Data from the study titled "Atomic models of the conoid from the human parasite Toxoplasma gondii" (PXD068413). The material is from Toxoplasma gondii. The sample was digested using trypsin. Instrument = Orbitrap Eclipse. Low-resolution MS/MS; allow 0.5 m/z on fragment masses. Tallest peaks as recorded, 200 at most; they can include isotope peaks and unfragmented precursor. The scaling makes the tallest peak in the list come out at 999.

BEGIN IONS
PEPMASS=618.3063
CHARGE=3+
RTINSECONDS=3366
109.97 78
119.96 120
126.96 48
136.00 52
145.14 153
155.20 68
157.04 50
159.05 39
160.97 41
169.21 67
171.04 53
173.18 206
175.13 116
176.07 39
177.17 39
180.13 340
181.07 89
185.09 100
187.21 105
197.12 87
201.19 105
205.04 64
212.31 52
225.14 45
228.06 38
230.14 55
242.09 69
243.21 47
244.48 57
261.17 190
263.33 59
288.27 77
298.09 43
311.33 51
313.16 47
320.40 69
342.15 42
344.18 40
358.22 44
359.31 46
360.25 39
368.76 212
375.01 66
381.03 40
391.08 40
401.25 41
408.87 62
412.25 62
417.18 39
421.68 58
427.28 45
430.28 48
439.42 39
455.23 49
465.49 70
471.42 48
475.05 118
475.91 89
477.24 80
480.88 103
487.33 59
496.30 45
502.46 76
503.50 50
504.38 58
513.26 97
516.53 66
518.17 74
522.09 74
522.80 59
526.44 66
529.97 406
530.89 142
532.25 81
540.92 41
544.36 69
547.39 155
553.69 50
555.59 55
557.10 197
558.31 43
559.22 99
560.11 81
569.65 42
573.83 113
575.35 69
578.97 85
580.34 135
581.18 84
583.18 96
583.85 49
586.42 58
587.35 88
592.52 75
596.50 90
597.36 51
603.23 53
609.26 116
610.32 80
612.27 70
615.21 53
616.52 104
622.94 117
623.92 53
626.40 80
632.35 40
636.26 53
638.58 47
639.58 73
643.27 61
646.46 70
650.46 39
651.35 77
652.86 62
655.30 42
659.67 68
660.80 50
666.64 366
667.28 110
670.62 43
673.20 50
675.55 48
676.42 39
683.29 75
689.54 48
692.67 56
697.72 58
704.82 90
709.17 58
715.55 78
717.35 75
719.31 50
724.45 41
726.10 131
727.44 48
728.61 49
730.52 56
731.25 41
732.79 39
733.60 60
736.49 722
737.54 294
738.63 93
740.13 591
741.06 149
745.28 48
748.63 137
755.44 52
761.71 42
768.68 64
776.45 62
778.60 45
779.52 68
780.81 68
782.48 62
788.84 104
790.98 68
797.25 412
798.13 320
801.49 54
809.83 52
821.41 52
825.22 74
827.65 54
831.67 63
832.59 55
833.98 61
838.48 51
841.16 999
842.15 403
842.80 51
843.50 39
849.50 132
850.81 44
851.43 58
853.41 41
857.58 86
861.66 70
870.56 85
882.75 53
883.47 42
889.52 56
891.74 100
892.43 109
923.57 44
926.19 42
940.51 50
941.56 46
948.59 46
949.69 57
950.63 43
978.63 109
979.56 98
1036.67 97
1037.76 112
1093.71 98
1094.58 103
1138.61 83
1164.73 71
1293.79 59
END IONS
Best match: ATSDFSADERTDLVGLR
Certainty: 0.99
Modified residues: none
Molecular formula: C77H125N23O30
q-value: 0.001
Protein: B-box zinc finger domain-containing protein (TGME49_242320, A0A125YZK2)
Position in protein: 869-885
Residues the ladder does not order: E9-G15
Assigned peaks: [(175.13, "y1"), (288.27, "y2"), (529.97, "y9²⁺"), (587.35, "y10²⁺"), (622.94, "y11²⁺"), (666.64, "y12²⁺"), (740.13, "y13²⁺"), (797.25, "y14²⁺"), (841.16, "y15²⁺"), (891.74, "y16²⁺"), (173.18, "b2"), (609.26, "b6"), (145.14, "a2"), (119.96, "imm F")]